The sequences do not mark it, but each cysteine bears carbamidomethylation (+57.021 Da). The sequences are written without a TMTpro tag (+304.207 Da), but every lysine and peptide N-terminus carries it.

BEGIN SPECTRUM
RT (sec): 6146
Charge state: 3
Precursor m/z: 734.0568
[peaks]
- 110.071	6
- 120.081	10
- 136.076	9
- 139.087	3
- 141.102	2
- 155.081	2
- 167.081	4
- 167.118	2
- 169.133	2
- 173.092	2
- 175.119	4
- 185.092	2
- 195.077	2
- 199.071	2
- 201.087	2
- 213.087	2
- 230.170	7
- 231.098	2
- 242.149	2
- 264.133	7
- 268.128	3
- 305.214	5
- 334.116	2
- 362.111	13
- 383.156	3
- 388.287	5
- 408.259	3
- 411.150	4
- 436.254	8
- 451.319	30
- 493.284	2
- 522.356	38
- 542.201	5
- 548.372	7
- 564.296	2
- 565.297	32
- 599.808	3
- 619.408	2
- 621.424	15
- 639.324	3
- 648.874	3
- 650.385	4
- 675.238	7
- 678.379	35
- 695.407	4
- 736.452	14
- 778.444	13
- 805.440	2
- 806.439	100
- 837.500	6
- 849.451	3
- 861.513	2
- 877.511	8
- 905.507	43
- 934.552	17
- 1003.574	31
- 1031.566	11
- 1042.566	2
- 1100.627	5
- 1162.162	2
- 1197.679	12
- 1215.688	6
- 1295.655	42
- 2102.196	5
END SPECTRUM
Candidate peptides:
1) MEIQVPPS(ph)PTDVAK (prob. 99%)
Mods: phosphorylation on S8
Mass error: -1.0 ppm
Intensity explained: 77%
Bonds covered: 12 of 13
Protein match: Rho GTPase-activating protein 21 (Arhgap21, A0A8I6GDA1)
Location: 250-263
Assigned peaks: 451.319 (y1+), 522.356 (y2+), 621.424 (y3+), 736.452 (y4+), 837.500 (y5+), 934.552 (y6+), 599.808 (y8++), 1295.655 (y9+), 436.254 (b1+), 565.297 (b2+), 678.379 (b3+), 806.439 (b4+), 905.507 (b5+), 1003.574 (y7-H3PO4+), 1100.627 (y8-H3PO4+), 1197.679 (y9-H3PO4+), 639.324 (y9-H2O++), 648.874 (y10-H3PO4++), 408.259 (a1+), 650.385 (a3+), 778.444 (a4+), 877.511 (a5+), 242.149 (internal IQ), 362.111 (internal PPS(ph)), 675.238 (internal PPS(ph)PTD), 305.214 (cleaved tag)

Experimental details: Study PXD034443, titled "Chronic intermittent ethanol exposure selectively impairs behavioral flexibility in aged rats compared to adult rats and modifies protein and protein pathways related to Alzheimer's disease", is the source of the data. The sample originates from Rattus norvegicus. Conditions of this sample: material: hippocampus; time: young adult (8 weeks old at start); extract: phosphopeptide enrichment; tmt mix: ethanol gavage and water gavage rats; fraction: 3. Digestion was done with trypsin. For these measurements the instrument was Q Exactive HF.